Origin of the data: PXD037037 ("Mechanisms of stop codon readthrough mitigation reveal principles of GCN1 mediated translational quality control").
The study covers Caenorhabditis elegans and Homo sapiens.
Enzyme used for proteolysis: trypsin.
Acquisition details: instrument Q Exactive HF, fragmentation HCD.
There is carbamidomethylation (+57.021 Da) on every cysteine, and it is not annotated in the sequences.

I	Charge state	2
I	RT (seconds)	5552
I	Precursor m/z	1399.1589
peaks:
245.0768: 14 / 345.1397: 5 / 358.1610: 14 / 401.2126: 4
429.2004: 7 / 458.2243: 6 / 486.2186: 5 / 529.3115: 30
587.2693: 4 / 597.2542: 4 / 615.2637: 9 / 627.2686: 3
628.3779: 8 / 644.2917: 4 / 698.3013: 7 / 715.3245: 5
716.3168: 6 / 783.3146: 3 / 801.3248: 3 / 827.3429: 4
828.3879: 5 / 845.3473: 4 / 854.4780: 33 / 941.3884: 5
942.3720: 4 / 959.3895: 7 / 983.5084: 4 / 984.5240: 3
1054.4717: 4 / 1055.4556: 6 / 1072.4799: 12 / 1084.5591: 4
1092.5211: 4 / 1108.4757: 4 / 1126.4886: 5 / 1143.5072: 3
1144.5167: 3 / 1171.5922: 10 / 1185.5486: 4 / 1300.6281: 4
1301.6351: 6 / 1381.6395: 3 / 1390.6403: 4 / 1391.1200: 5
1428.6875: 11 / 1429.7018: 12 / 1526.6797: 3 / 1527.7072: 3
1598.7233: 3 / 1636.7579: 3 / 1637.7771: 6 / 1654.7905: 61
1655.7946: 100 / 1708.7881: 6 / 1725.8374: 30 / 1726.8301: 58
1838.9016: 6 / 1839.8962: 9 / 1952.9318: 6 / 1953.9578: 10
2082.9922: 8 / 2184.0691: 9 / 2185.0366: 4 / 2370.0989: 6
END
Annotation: 245.0768 b2; 345.1397 int. TEN; 358.1610 b3; 429.2004 b4; 458.2243 a5; 486.2186 b5; 529.3115 y4; 587.2693 a6; 597.2542 b6-H2O; 615.2637 b6; 628.3779 y5; 698.3013 b7-H2O; 716.3168 b7; 827.3429 b8-H2O; 845.3473 b8; 854.4780 y7; 941.3884 b9-H2O; 942.3720 b9-NH3; 959.3895 b9; 983.5084 y8; 1054.4717 b10-H2O; 1055.4556 b10-NH3; 1072.4799 b10; 1084.5591 y9; 1126.4886 b11-NH3; 1143.5072 b11; 1144.5167 b11 isotope; 1171.5922 y10; 1300.6281 y11; 1301.6351 y11 isotope; 1390.6403 parent-NH3++; 1428.6875 y13; 1429.7018 y13 isotope; 1636.7579 y15-H2O; 1637.7771 y15-NH3; 1654.7905 y15; 1655.7946 y15 isotope; 1708.7881 y16-NH3; 1725.8374 y16; 1726.8301 y16 isotope; 1838.9016 y17; 1839.8962 y17 isotope; 1952.9318 y18
Best hit: DELAGETENIAPEGAESTEPEVPREK
Match probability: 99%
PTMs: none | Elemental formula: C116H185N31O49 | Precursor mass error: +3.4 ppm | Backbone bonds with an ion: 18 of 25 | Protein: Hyaluronan/mRNA-binding protein domain-containing protein (vig-1, H2KYR1) | Organism: Caenorhabditis elegans